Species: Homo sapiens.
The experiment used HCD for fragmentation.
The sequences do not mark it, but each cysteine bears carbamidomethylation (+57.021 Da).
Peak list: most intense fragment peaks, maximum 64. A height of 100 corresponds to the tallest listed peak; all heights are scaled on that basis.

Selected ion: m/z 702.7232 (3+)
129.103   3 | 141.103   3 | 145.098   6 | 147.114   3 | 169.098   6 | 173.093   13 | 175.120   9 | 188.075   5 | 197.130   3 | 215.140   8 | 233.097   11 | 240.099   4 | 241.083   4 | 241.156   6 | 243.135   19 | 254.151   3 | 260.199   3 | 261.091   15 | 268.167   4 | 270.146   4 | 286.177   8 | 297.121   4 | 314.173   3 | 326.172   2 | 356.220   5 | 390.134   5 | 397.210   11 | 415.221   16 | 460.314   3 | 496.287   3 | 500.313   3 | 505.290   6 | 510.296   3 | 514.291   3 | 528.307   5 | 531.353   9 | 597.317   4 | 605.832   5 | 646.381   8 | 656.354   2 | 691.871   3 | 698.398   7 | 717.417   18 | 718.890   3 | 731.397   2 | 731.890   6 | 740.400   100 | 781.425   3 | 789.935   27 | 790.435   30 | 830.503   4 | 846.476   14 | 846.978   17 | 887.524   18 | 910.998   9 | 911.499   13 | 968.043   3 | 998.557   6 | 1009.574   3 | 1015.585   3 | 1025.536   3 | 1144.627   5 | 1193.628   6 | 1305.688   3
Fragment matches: 740.400 -> y15²⁺ | 790.435 -> y16²⁺ iso1 | 789.935 -> y16²⁺ | 243.135 -> int(IE) | 846.978 -> y17²⁺ iso1 | 415.221 -> b4 | 846.476 -> y17²⁺ | 173.093 -> b2 | 911.499 -> y18²⁺ iso1 | 397.210 -> b4-H2O | 175.120 -> y1 | 910.998 -> y18²⁺ | 286.177 -> b3 | 215.140 -> int(IE-CO) | 698.398 -> y7 | 145.098 -> a2 | 731.890 -> y15-NH3²⁺ | 1193.628 -> y12-NH3 | 169.098 -> int(PA) | 356.220 -> int(IEI) | 528.307 -> b5 | 605.832 -> y12²⁺ | 270.146 -> int(PAT) | 597.317 -> y12-NH3²⁺ | 268.167 -> b3-H2O | 510.296 -> b5-H2O | 1025.536 -> y10-NH3 | 141.103 -> int(PA-CO) | 691.871 -> y14²⁺ | 500.313 -> a5 | 314.173 -> int(AIE) | 197.130 -> int(VP) | 781.425 -> y16-NH3²⁺ | 731.397 -> y15-H2O²⁺ | 656.354 -> y13²⁺
Candidate: TAIEIVPATPAGMRPAANVAR - 0.99
Modified residues: none
Elemental formula: C91H156N28O27S
Mass error: +3.0 ppm
Explained intensity: 69%
Backbone bonds with an ion: 10 of 20
From protein: Muscarinic acetylcholine receptor M4 (CHRM4, P08173)
Position in protein: 355-375
Protein's organism: Homo sapiens
Residues the ladder does not order: T1-A2, P10-R14, P15-A20